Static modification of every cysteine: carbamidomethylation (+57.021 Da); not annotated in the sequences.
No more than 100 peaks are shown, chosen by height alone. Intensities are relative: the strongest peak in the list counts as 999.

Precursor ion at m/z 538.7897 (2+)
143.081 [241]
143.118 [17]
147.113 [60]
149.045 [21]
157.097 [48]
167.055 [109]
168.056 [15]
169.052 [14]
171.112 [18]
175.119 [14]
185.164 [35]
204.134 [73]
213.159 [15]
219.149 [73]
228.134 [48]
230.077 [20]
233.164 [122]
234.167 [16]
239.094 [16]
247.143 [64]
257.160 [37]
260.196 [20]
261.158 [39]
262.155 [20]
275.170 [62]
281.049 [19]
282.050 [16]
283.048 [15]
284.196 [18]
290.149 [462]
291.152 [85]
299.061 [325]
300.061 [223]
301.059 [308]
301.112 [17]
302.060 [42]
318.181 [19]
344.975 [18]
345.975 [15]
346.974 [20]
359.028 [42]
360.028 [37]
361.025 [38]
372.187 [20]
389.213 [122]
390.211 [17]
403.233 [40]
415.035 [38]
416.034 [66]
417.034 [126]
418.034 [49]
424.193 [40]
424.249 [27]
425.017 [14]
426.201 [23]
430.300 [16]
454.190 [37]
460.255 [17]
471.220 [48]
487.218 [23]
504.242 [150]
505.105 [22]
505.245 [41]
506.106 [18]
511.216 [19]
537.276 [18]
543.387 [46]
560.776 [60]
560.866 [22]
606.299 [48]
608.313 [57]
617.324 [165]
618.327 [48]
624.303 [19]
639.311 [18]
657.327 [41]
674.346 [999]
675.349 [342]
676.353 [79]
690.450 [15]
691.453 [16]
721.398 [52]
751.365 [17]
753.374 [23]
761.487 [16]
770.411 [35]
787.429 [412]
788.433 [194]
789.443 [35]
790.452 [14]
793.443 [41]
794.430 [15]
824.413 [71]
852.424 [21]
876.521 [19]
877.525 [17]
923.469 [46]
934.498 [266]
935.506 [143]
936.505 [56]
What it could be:
1. [Carbamyl]-VFLGLDNAGK [99%]
Elemental formula: C48H77N13O15
Error: -1.3 ppm
Bond coverage: 9 of 9
Annotated peaks:
- y1, 147.11
- y2, 204.13
- y3, 275.17
- y4, 389.21
- y5, 504.24
- y6, 617.32
- y7, 674.35
- y8, 787.43
- y9, 934.50
- b1, 143.08
- b2, 290.15
- b3, 403.23
- b4, 460.26
- y3-H2O, 257.16
- y4-NH3, 372.19
- y5-NH3, 487.22
- a2, 262.16
- internal-LG-CO, 143.12
- internal-LG, 171.11
- internal-DN, 230.08
- internal-FL-CO, 233.16
- internal-FL, 261.16
- internal-LGL, 284.20
- internal-DNA, 301.11
- internal-FLG, 318.18
- internal-FL-CO M+1, 234.17
- b2 M+1, 291.15
- y5 M+1, 505.25
- y6 M+1, 618.33
- y7 M+1, 675.35
- y7 M+2, 676.35
- y8 M+1, 788.43
- y8 M+2, 789.44
- y8 M+3, 790.45
- y9 M+1, 935.51
- y9 M+2, 936.51

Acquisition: The sample was sourced from Homo sapiens. Conditions of this sample: strain: NB4; material: cells; medium: RPMI-1640; method: label-free nanoLC-MS/MS, Q Exactive, Top10 HCD. MS/MS fragmentation: HCD.